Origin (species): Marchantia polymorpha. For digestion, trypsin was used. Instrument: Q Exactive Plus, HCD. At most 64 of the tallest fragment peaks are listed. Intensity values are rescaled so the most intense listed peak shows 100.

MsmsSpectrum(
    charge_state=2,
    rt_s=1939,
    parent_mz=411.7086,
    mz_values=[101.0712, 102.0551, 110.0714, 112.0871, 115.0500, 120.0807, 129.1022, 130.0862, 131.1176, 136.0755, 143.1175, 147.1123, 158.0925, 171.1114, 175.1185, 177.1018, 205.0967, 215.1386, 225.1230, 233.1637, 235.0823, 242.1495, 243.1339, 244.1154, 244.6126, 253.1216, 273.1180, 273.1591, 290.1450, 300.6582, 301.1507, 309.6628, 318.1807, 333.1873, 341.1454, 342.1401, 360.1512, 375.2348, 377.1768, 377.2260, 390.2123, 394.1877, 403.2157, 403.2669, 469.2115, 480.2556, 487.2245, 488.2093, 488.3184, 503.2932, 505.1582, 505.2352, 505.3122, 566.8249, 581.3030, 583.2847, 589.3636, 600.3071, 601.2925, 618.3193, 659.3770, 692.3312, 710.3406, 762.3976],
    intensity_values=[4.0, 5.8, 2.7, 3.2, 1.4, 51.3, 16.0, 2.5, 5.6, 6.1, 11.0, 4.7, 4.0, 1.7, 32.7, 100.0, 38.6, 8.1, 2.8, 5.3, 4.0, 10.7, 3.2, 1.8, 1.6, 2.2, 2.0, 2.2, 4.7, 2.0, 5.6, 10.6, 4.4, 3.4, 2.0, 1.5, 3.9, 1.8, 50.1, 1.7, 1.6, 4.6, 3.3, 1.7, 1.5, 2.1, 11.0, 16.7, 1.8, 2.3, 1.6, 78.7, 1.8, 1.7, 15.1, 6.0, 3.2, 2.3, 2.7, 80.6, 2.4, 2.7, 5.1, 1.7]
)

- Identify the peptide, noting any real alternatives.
  GFLQSDR
Conf.: high, 99%
Alternative assignments: none

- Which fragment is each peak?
  175.1185,y1
290.1450,y2
377.1768,y3
505.2352,y4
253.1216,y4(2+)
618.3193,y5
309.6628,y5(2+)
205.0967,b2
318.1807,b3
158.0925,y1-17
273.1180,y2-17
360.1512,y3-17
487.2245,y4-18
488.2093,y4-17
244.1154,y4-18(2+)
600.3071,y5-18
601.2925,y5-17
300.6582,y5-18(2+)
301.1507,y5-17(2+)
177.1018,a2
242.1495,internal-LQ
101.0712,imm Q
112.0871,imm R-17
120.0807,imm F

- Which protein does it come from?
  Methyltransferase type 11 domain-containing protein (AXG93_1445s1010, A0A176VJ43), residues 178 to 184.

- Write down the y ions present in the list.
  y1, y2, y3, y4 and y5.